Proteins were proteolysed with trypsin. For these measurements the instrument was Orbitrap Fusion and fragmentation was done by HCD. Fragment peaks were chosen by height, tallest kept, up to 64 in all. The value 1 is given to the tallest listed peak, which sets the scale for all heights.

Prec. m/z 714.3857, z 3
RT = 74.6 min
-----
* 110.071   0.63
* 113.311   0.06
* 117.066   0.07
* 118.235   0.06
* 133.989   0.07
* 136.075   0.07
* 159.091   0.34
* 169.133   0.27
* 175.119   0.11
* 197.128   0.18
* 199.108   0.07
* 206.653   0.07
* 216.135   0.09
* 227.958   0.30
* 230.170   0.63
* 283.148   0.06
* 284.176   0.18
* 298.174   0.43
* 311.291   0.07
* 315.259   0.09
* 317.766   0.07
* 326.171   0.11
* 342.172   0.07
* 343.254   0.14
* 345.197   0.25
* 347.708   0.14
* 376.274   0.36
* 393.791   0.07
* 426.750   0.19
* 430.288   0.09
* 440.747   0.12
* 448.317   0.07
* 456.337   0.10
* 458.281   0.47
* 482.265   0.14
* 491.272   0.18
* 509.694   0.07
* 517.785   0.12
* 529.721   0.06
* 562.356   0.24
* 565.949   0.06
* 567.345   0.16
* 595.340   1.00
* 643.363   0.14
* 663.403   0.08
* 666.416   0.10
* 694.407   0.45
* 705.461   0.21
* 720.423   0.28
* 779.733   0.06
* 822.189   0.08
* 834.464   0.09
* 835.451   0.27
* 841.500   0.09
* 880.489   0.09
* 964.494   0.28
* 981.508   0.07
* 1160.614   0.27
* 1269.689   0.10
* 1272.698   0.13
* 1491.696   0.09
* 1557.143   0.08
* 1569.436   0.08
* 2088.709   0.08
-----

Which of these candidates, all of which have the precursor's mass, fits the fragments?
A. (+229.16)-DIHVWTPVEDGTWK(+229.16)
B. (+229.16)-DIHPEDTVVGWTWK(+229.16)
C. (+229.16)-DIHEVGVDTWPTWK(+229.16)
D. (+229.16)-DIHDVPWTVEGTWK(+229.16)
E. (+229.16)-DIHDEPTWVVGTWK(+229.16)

Choice A, (+229.16)-DIHVWTPVEDGTWK(+229.16). Matching b and y ions: 16 for A, 7 for B, 9 for C, 8 for D and 8 for E.

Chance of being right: 99%
Fragment annotation:
110.071 imm H
159.091 imm W
169.133 internal-PV-CO
197.128 internal-PV
199.108 internal-TP
230.170 intact tag
298.174 b3++
326.171 internal-PVE
345.197 b1
347.708 b4++
376.274 y1
430.288 a2
440.747 b5++
458.281 b2
482.265 b6-H2O++
491.272 b6++
562.356 y2
567.345 a3
595.340 b3
663.403 y3
666.416 a4
694.407 b4
720.423 y4
835.451 y5
880.489 b5
964.494 y6
1160.614 y8